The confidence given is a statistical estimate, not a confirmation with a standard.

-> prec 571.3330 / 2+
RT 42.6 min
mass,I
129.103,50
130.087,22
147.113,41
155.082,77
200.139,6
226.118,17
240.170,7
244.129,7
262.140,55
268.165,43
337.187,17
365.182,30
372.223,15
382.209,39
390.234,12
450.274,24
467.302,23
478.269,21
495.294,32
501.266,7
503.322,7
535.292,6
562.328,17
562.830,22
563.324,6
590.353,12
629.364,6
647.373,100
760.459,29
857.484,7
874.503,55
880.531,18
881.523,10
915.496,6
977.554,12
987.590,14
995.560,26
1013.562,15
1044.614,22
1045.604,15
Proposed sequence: PGLNLGSLKDK (0.99)
Modified residues: none; Theoretical neutral mass: 1140.6503 Da; Share of listed intensity explained: 87%; Cleavages seen: 10 of 10; From protein: Complexin-3 (CPLX3, Q8WVH0); Species: Homo sapiens; Precursor neutral mass: 1140.651 Da
Fragment ions: 129.103: y1-H2O; 130.087: y1-NH3; 147.113: y1; 155.082: b2; 240.170: a3; 244.129: y2-H2O; 262.140: y2; 268.165: b3; 365.182: b4-NH3; 372.223: y3-H2O; 382.209: b4; 390.234: y3; 467.302: a5; 478.269: b5-NH3; 495.294: b5; 503.322: y4; 535.292: b6-NH3; 562.328: precursor-H2O++; 562.830: precursor-H2O++ M+1; 590.353: y5; 629.364: y6-H2O; 647.373: y6; 760.459: y7; 857.484: y8-NH3; 874.503: y8; 880.531: b9; 977.554: b10-H2O; 987.590: y9; 995.560: b10; 1044.614: y10

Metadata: Organism(s): Homo sapiens. These are HCD spectra.